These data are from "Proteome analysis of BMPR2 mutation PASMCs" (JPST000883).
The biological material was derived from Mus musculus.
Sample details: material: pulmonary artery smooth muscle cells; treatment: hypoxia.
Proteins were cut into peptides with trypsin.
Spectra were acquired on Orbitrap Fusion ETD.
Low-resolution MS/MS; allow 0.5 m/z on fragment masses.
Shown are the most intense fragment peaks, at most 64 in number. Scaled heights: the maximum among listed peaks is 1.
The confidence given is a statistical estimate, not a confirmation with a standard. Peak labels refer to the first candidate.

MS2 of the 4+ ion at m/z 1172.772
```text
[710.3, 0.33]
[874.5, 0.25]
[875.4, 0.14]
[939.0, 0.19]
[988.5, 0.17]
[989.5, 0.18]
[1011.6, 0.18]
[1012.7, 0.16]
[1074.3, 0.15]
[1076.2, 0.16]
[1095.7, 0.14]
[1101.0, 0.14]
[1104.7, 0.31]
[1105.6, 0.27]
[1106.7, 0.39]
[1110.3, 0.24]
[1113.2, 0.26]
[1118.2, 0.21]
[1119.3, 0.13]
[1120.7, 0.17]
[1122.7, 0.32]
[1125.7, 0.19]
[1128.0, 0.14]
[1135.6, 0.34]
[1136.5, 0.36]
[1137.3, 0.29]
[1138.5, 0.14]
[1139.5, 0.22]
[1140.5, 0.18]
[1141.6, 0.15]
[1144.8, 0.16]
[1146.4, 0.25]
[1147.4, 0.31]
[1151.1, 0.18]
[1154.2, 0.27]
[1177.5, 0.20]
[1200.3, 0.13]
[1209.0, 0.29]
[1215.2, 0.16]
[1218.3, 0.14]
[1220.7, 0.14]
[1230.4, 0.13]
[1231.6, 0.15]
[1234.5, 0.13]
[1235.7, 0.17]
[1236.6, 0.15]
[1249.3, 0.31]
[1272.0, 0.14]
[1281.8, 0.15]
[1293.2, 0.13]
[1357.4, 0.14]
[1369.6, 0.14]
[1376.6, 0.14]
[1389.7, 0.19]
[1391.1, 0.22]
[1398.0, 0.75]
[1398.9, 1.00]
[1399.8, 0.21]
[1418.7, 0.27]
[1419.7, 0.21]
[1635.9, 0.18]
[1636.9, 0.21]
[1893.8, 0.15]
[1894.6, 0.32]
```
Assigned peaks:
874.5 → y8
989.5 → y9 +N(deam)
1136.5 → y10 +F
1235.7 → y11 +V
710.3 → y13++ +PS
1398.0 → y24++
1893.8 → b16
1391.1 → b23++
1139.5 → b9-H2O
1231.6 → b21-H2O++
875.4 → y8 isotope
1137.3 → y10 isotope
1236.6 → y11 isotope
Best match: AWWSNMFSFDNYEGSAPNLYVWNDMNEPSVFN(deam)GPEVTMLK (15%) / AWWSNMFSFDNYEGSAPN(deam)LYVWNDMNEPSVFNGPEVTMLK (15%) / AWWSNMFSFDN(deam)YEGSAPNLYVWNDMNEPSVFNGPEVTMLK (5%)
These differ only in where the modification sits.